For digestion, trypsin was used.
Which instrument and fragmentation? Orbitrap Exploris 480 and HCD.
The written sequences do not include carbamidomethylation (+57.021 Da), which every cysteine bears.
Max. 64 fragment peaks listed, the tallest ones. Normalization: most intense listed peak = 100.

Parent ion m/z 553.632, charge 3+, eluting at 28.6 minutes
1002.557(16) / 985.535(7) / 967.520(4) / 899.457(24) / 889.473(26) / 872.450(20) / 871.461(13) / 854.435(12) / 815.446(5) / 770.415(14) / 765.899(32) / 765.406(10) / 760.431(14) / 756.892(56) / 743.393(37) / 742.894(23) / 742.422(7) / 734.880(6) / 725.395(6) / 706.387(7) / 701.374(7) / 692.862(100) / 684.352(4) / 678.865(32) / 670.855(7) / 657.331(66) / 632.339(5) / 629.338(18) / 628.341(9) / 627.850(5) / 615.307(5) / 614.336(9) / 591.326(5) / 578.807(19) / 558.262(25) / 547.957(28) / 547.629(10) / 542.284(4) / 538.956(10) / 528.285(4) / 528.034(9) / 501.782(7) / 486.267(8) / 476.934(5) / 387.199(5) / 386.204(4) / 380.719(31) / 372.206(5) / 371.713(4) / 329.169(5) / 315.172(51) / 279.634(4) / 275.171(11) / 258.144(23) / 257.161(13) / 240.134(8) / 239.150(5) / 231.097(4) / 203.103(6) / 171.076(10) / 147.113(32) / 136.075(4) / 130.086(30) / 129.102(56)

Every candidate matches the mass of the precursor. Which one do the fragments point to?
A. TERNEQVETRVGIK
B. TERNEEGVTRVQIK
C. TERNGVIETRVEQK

Selected: C, TERNGVIETRVEQK. Count the b and y ions that match: 4 for A, 4 for B and 19 for C.

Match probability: 0.99
Fragment assignments:
129.10	y1-H2O+
130.09	y1-NH3+
147.11	y1+
203.10	a2+
231.10	b2+
257.16	y2-H2O+
258.14	y2-NH3+
275.17	y2+
279.63	b5++
329.17	b6++
371.71	y6-H2O++
372.21	y6-NH3++
380.72	y6++
386.20	y3-H2O+
387.20	b3+
476.93	y12+++
486.27	internal ETRV
501.78	y8++
547.63	parent-H2O+++
547.96	parent-NH3+++
558.26	b5+
578.81	b10++
628.34	b11++
629.34	a6+
657.33	b6+
684.35	b12-NH3++
692.86	b12++
706.39	y12-NH3++
742.42	y6-H2O+
756.89	b13++
760.43	y6+
770.42	b7+
871.46	y7-H2O+
872.45	y7-NH3+
889.47	y7+
899.46	b8+
985.54	y8-NH3+
1002.56	y8+